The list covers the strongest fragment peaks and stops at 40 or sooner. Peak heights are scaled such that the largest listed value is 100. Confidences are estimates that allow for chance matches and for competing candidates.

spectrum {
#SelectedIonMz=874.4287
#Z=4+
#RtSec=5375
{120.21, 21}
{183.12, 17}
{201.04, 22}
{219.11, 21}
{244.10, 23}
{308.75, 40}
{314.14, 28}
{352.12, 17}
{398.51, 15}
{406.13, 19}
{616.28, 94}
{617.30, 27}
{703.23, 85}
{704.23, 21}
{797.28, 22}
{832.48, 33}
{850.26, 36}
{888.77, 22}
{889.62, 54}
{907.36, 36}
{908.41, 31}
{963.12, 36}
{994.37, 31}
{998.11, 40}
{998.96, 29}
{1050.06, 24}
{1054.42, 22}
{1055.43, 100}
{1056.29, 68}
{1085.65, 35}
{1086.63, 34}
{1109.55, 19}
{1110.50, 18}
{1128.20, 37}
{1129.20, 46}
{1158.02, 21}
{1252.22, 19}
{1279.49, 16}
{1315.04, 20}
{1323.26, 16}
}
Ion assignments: 406.13 [y3]; 616.28 [y5]; 308.75 [y5^2+]; 703.23 [y6]; 352.12 [y6^2+]; 850.26 [y7]; 907.36 [y8]; 994.37 [y9]; 1109.55 [y10]; 1158.02 [y20^2+]; 1279.49 [y22^2+]; 1055.43 [y28^3+]; 219.11 [b2]; 889.62 [b16^2+]; 998.11 [b18^2+]; 1054.42 [b19^2+]; 1128.20 [b20^2+]; 1323.26 [b24^2+]; 201.04 [b2-H2O]; 314.14 [b3-H2O]; 617.30 [y5 isotope]
First choice: MSLPISATHLEINRQSSELFMDSGFSPLCQR
Match confidence: 99%
Other contenders: none
Modified residues: none; Elemental formula: C150H240N42O48S3; Error: +1.8 ppm; Bond coverage: 15 of 30; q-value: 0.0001; Protein match: acetyl-CoA carboxylase (LOC108715603, A0A1L8HZX3); Position in protein: 1303-1333

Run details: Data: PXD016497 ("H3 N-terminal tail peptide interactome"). Origin (species): Xenopus laevis. Sample conditions: material: egg extract; extract: biotinylated H3.3 N-terminal tail peptide pull-down, streptavidin beads. Proteins were cut into peptides with trypsin. Peptides were fragmented with HCD and the spectra were recorded on Orbitrap Fusion. MS2 resolution: low (0.5 m/z tolerance).